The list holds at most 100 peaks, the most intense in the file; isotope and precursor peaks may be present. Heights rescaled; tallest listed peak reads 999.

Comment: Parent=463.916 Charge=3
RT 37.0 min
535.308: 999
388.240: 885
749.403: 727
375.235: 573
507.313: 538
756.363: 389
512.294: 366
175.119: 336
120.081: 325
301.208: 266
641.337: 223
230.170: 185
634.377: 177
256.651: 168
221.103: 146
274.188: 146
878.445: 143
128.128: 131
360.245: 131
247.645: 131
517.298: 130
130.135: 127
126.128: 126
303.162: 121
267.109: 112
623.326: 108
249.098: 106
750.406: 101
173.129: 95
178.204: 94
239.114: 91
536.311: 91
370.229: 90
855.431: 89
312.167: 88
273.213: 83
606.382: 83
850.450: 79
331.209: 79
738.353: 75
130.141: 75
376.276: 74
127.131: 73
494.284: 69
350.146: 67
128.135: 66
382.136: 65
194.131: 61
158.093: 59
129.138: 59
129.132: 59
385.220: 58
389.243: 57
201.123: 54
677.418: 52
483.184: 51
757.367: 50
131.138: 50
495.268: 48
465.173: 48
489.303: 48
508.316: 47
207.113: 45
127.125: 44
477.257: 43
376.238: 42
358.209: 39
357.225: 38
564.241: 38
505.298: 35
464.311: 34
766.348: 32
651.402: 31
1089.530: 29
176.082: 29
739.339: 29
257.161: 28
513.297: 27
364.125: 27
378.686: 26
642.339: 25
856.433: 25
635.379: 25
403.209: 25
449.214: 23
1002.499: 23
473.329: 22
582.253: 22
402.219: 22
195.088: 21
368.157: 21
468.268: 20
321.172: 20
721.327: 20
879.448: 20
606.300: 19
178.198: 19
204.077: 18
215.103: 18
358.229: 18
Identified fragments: y1 +R = 175.119, y2 +V = 274.188, y3 +T = 375.235, y4 +H = 512.294, y4^2 = 256.651, y5 +E = 641.337, y5^2 = 321.172, y6 +D = 756.363, y6^2 = 378.686, y7 +V = 855.431, y8 +F = 1002.499, y9 +S = 1089.530, b1 +(tmt)-A = 301.208, b2 +S = 388.240, b3 +F = 535.308, b4 +V = 634.377, b5 +D = 749.403, b6 +E = 878.445, y1-NH3 = 158.093, y2-NH3 = 257.161, y3-H2O = 357.225, y3-NH3 = 358.209, y4-H2O = 494.284, y4-NH3 = 495.268, y4-H2O^2 = 247.645, y5-H2O = 623.326, y5-H2O^2 = 312.167, y6-H2O = 738.353, y6-NH3 = 739.339, b2-H2O = 370.229, b3-H2O = 517.298, a1 = 273.213, a2 = 360.245, a3 = 507.313, a4 = 606.382, a6 = 850.450, internal TV-CO = 173.129, internal TV = 201.123, internal VD = 215.103, internal HT-H2O = 221.103, internal HT = 239.114, internal EH-H2O = 249.098, internal EH = 267.109, internal EHT-H2O = 350.146, internal DEH-H2O = 364.125, internal EHT = 368.157, internal DEH = 382.136, internal DEHT = 483.184, immonium F = 120.081, cleaved tag = 230.170, reporter ion = 126.128, reporter ion = 127.125, reporter ion = 127.131, reporter ion = 128.128, reporter ion = 128.135, reporter ion = 129.132, reporter ion = 129.138, reporter ion = 130.135, reporter ion = 130.141, reporter ion = 131.138, y3-H2O+i = 358.229, y3+i = 376.238, b2+i = 389.243, a3+i = 508.316, y4+i = 513.297, b3+i = 536.311, b4+i = 635.379, y5+i = 642.339, b5+i = 750.406, y6+i = 757.367, y7+i = 856.433, b6+i = 879.448
Top candidate: (tmt)-ASFVDEHTVR (confident, 99%)
PTMs: a TMT 6/10/11-plex tag on the N-terminus
Formula: C58[13C]4H97N16[15N]O19
Cleavages seen: 9 of 9
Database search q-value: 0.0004
Species: Mus musculus
Neutral mass: 1388.726 Da

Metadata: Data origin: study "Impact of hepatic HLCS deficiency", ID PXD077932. The sample was taken from Mus musculus. Recorded for this sample: run type: fraction series; material: liver; genotype: Hlcs floxed; time: 24 h fasted; tmt mix: eGFP-injected control and iCre-injected Hlcs liver knockout; fraction: 19. Protein cleavage by trypsin. Spectra were recorded on Orbitrap Fusion Lumos using HCD fragmentation.